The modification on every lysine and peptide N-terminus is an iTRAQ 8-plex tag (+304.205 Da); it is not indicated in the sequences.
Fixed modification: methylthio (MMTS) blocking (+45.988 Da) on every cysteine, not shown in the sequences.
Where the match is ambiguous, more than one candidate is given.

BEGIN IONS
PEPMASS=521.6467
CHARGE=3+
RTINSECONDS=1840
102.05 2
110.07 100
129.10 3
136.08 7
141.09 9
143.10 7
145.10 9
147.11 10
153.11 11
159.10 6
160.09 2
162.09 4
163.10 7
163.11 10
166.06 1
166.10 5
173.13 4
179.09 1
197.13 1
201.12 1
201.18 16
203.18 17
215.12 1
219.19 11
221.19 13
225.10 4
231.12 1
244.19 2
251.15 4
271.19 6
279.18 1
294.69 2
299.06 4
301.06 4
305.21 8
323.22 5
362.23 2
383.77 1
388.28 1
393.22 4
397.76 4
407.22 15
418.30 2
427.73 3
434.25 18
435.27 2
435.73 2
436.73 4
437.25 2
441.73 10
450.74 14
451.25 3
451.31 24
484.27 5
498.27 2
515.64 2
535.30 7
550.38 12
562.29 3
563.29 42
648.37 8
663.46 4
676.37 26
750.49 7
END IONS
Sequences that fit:
* EEIHSLVK (firm)
Formula: C56[13C]14H119N17[15N]2O20; Mass error: -6.8 ppm; Intensity explained: 59%; Order taken from the database: none
Peak annotations: 102.05 is immonium E, 110.07 is immonium H, 225.10 is internal HS, 251.15 is internal IH, 305.21 is cleaved tag, 407.22 is b4²⁺, 434.25 is b1, 435.27 is y5-H2O²⁺, 437.25 is internal HSLV, 441.73 is b5-H2O²⁺, 450.74 is b5²⁺, 451.31 is y1, 498.27 is b6-H2O²⁺, 515.64 is precursor-H2O³⁺, 535.30 is a2, 550.38 is y2, 563.29 is b2, 648.37 is a3, 663.46 is y3, 676.37 is b3, 750.49 is y4

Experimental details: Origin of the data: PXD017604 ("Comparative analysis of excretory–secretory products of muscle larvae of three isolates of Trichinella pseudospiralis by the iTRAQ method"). The sample was obtained from Trichinella pseudospiralis. ES proteins digested enzymatically, labelled with iTRAQ (113/117 USA, 114/118 AUS, 115/119 RUS), pooled and fractionated; LC-MS/MS on Q Exactive. Conditions of this sample: material: excretory-secretory products of muscle larvae; time: muscle larva stage; isolates mixed: USA, Australia, Russia (2 channels each). The protein sample was treated with trypsin for digestion. Acquisition was done on Q Exactive.